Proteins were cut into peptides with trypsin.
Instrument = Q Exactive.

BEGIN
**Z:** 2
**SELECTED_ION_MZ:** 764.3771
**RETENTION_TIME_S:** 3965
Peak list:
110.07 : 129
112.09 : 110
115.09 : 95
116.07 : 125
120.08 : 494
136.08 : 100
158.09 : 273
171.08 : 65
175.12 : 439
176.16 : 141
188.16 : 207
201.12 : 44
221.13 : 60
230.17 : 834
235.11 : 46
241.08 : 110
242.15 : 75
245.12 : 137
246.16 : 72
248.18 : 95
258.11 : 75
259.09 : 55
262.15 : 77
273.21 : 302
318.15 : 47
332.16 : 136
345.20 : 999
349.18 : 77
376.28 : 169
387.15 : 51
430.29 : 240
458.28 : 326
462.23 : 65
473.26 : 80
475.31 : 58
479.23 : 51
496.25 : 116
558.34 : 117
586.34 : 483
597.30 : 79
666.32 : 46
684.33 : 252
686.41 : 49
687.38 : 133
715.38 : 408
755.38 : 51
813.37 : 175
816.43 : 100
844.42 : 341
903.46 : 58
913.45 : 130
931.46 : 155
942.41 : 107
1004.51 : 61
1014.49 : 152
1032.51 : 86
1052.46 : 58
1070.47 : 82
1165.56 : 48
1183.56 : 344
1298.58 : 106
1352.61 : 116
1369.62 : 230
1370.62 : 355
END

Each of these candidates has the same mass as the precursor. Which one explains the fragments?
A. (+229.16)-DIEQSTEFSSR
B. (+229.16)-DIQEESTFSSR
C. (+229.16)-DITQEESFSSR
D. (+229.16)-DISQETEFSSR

(+229.16)-DIQEESTFSSR, listed as B. Totals of matched b and y ions: 12 for A, 17 for B, 11 for C and 10 for D.

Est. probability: 0.99
Fragment assignments:
- imm R-NH3, 112.09
- imm F, 120.08
- y1-NH3, 158.09
- y1, 175.12
- whole tag, 230.17
- int FS, 235.11
- int EE-H2O, 241.08
- int IQ, 242.15
- y2-NH3, 245.12
- int QE, 258.11
- int EE, 259.09
- y2, 262.15
- y3-NH3, 332.16
- b1, 345.20
- y3, 349.18
- int QEE, 387.15
- a2, 430.29
- b2, 458.28
- y4-NH3, 479.23
- y4, 496.25
- a3, 558.34
- b3, 586.34
- y5, 597.30
- y6-H2O, 666.32
- y6, 684.33
- a4, 687.38
- b4, 715.38
- prec-H2O++, 755.38
- y7, 813.37
- a5, 816.43
- b5, 844.42
- a6, 903.46
- b6-H2O, 913.45
- b6, 931.46
- y8, 942.41
- a7, 1004.51
- b7-H2O, 1014.49
- b7, 1032.51
- y9-H2O, 1052.46
- y9, 1070.47
- y10-H2O, 1165.56
- y10, 1183.56